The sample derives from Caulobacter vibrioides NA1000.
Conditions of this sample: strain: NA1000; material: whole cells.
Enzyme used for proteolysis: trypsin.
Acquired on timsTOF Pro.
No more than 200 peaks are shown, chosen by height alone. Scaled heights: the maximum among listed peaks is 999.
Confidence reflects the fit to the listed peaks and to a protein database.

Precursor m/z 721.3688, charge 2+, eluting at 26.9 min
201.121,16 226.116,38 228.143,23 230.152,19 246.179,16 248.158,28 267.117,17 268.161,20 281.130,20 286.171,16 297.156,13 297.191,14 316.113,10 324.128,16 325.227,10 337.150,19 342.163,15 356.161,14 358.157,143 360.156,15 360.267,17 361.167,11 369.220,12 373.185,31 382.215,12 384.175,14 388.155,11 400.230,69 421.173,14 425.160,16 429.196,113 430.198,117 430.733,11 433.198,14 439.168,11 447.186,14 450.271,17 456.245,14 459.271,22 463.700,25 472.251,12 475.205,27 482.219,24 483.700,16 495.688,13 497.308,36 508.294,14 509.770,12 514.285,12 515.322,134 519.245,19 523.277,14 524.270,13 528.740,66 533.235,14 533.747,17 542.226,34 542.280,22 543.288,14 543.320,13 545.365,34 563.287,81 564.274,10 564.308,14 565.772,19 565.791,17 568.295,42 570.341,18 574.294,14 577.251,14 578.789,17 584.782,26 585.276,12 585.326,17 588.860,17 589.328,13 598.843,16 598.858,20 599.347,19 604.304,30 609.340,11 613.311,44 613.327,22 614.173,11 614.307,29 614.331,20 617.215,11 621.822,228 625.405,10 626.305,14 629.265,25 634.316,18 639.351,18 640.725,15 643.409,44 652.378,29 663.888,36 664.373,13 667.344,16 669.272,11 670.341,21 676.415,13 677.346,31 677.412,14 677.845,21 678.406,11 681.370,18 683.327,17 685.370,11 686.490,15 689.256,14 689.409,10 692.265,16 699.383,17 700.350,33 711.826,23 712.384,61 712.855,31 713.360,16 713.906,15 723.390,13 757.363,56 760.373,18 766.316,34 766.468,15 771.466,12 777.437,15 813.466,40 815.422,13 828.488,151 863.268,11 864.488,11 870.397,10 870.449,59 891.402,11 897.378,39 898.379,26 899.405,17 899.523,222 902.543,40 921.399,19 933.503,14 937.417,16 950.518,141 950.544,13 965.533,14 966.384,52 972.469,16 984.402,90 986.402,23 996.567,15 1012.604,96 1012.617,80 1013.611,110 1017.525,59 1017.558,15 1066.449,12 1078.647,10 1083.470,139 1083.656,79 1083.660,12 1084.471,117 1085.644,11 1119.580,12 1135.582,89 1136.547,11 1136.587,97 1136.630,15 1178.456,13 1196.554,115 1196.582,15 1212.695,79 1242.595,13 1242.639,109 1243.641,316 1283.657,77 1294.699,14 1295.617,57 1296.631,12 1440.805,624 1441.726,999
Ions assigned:
1441.726  precursor
950.518  y8
1083.470  b10
1084.471  b10 isotope
1196.554  b11
1136.587  y10
984.402  b9
1283.657  y11
1295.617  b12
966.384  b9-H2O
813.466  y7
897.378  b8
545.365  y5
766.316  b7
712.855  precursor-NH3++
898.379  b8 isotope
629.265  b6
246.179  y2
483.700  b9-H2O++
713.360  precursor-NH3++ isotope
533.235  b10-H2O++
933.503  y8-NH3
676.415  y6
1119.580  y10-NH3
1296.631  b12 isotope
Assignment: SAFGEHHMSVLVK
P(correct): 0.99
Mods: none | Molecular formula: C64H100N18O18S | Calculated monoisotopic mass: 1440.7184 Da | Intensity explained: 29% | Bond coverage: 10 of 12 | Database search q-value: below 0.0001 | From protein: Type IV secretion system protein virB4 (CCNA_02501, A0A0H3CAP0) | Species: Caulobacter vibrioides
Probably co-isolated: DLQAIAGQKPVATK/2 at m/z 720.41, with y2 248.158, y5 515.322, y6 643.409, y8 828.488, y10 1012.617, y11 1083.656